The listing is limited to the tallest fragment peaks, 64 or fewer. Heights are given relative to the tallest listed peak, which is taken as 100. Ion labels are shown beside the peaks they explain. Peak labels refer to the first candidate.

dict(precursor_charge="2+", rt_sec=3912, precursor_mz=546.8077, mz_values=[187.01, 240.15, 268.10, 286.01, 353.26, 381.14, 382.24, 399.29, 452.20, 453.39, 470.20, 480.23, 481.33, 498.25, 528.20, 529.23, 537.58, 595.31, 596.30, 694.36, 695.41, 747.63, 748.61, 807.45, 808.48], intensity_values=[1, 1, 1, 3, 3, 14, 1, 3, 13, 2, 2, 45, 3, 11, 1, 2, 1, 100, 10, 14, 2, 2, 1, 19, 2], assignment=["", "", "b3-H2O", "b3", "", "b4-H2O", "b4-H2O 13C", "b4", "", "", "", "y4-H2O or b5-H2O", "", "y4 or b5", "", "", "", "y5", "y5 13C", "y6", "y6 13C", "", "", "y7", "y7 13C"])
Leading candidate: EGVLVPFFGK
Match confidence: confident, 99%
Elemental formula: C54H81N11O13
Theoretical neutral mass: 1091.6015 Da
Precursor error: -0.6 ppm
Backbone bonds with an ion: 3 of 9
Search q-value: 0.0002
Observed mass: 1091.601 Da
Stretches of unproven order: E1-V3, P6-K10

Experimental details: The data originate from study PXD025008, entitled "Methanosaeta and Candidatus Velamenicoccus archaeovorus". Differential ultracentrifugation (10 000 S and 100 S), protein extraction, SDS-PAGE with 10 slices per lane, in-gel trypsin digestion, C18 ZipTip cleanup, Easy-nLC II nano-HPLC with LTQ Orbitrap Velos MS/MS. Conditions of this sample: run type: fraction series; organism: Methanosaeta and Candidatus Velamenicoccus archaeovorus (enrichment culture); material: cells; medium: methanogenic medium with limonene as carbon source; extract: 10 000 S pellet (10kS cells); fraction: gel slice 04. The digesting enzyme was trypsin. The spectra come from LTQ Orbitrap Velos, and fragmentation was by CID. Low-resolution MS/MS; allow 0.5 m/z on fragment masses.